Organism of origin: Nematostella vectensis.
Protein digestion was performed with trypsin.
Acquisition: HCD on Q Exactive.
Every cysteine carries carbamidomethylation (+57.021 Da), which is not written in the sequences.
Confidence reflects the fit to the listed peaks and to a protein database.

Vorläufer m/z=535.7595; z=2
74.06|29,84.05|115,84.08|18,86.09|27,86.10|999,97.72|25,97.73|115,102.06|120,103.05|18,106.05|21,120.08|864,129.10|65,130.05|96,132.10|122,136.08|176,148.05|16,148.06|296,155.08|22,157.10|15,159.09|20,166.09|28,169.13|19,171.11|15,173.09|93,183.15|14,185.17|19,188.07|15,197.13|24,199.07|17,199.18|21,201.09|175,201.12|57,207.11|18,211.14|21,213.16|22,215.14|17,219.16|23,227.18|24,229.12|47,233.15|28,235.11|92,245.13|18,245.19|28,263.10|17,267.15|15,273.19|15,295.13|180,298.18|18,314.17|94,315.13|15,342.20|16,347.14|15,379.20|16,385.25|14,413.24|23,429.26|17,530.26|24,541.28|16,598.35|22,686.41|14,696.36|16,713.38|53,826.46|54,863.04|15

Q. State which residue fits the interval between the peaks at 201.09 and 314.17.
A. gap=113.08; residue=leucine or isoleucine (L/I); residue mass=113.08

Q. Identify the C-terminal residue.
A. E (glutamate).

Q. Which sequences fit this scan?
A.
1) AELVESFFE [fairly confident]

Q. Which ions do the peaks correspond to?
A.
ion	m/z
E-H2O immonium	84.05
L/I immonium	86.10
E immonium	102.06
F immonium	120.08
y1-H2O	130.05
y1	148.06
a2	173.09
internal LV-CO	185.17
b2	201.09
internal VE-CO	201.12
internal SF-CO	207.11
internal LV	213.16
internal VE	229.12
internal SF	235.11
y2	295.13
b3	314.17
internal ELV	342.20
a4	385.25
b4	413.24

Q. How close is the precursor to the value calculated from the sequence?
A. Calculated m/z: 535.7557; error: +7.1 ppm.

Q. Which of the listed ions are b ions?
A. b2, b3 and b4.

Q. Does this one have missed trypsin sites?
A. None.